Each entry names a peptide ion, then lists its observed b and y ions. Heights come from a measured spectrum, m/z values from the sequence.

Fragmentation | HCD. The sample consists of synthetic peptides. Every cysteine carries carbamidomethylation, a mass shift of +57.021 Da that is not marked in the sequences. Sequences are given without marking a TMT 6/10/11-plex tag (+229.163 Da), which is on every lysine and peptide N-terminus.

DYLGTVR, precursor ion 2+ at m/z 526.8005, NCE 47
175.119 : 100 y1+
274.187 : 12 y2+
345.197 : 88 b1+
375.235 : 2 y3+
432.257 : 13 y4+
508.260 : 90 b2+
545.341 : 11 y5+
621.345 : 36 b3+
678.366 : 70 b4+
708.404 : 58 y6+
779.414 : 15 b5+

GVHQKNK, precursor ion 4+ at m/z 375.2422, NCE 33
262.163 : 12 b3++
287.192 : 8 b1+
326.192 : 17 b4++
336.883 : 10 b5+++
371.570 : 8 y5+++
376.276 : 42 y1+
386.260 : 100 b2+
424.292 : 72 y3++
488.321 : 78 y4++
490.319 : 34 y2+
523.319 : 43 b3+

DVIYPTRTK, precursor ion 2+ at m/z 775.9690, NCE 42
345.197 : 100 b1+
376.276 : 21 y1+
416.266 : 43 y5++
444.266 : 73 b2+
477.323 : 17 y2+
497.798 : 4 y6++
537.811 : 3 b7++
557.350 : 58 b3+
603.874 : 22 y8++
633.424 : 4 y3+
720.413 : 31 b4+
734.472 : 2 y4+
817.466 : 1 b5+
831.525 : 22 y5+
918.513 : 2 b6+
994.588 : 18 y6+
1074.615 : 2 b7+
1107.672 : 12 y7+
1206.741 : 21 y8+

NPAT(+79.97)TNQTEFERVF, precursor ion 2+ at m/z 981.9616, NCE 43
166.086 : 2 y1+
265.155 : 3 y2+
344.213 : 100 b1+
421.256 : 23 y3+
441.266 : 15 b2+
512.303 : 17 b3+
550.298 : 6 y4+
693.317 : 6 b4+
697.367 : 14 y5+
794.365 : 2 b5+
826.409 : 7 y6+
908.408 : 3 b6+
927.457 : 5 y7+
1055.516 : 2 y8+
1169.559 : 8 y9+
1270.606 : 6 y10+

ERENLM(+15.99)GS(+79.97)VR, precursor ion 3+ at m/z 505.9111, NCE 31
175.119 : 67 y1+
258.161 : 16 b2++
274.187 : 100 y2+
322.682 : 11 b3++
359.213 : 6 b1+
379.703 : 15 b4++
436.245 : 13 b5++
509.763 : 12 b6++
538.274 : 9 b7++

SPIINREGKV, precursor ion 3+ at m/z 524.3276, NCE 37
118.086 : 2 y1+
317.202 : 78 b1+
409.258 : 10 y5++
414.255 : 4 b2+
455.787 : 25 b6++
466.280 : 8 y6++
475.344 : 8 y2+
520.309 : 10 b7++
522.822 : 10 y7++
527.339 : 100 b3+
532.366 : 63 y3+
548.819 : 2 b8++
579.364 : 6 y8++
627.890 : 88 y9++
640.423 : 31 b4+
661.408 : 39 y4+
754.466 : 8 b5+
1096.631 : 2 b8+

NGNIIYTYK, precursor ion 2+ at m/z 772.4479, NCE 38
344.213 : 38 b1+
376.276 : 61 y1+
401.235 : 23 b2+
515.278 : 100 b3+
539.339 : 41 y2+
628.362 : 77 b4+
640.387 : 41 y3+
741.446 : 55 b5+
803.450 : 47 y4+
904.509 : 21 b6+
916.534 : 24 y5+
1005.557 : 10 b7+
1029.618 : 5 y6+
1143.661 : 2 y7+
1168.620 : 3 b8+
1200.683 : 5 y8+

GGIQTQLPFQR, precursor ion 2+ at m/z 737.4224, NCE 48
175.119 : 82 y1+
287.192 : 32 b1+
303.178 : 15 y2+
344.213 : 87 b2+
450.246 : 7 y3+
457.297 : 96 b3+
547.299 : 52 y4+
585.356 : 100 b4+
660.383 : 11 y5+
686.403 : 47 b5+
788.441 : 7 y6+
814.462 : 48 b6+
889.489 : 7 y7+
927.546 : 4 b7+
1017.548 : 4 y8+

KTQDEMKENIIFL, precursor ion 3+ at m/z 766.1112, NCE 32
132.102 : 7 y1+
279.170 : 93 y2+
294.218 : 14 b1++
344.742 : 7 b2++
408.771 : 14 b3++
466.284 : 100 b4++
530.806 : 29 b5++
587.428 : 14 b1+
596.326 : 14 b6++
748.424 : 7 y6+
774.955 : 14 b7++
839.476 : 14 b8++
896.498 : 71 b9++
953.040 : 50 b10++
1009.582 : 29 b11++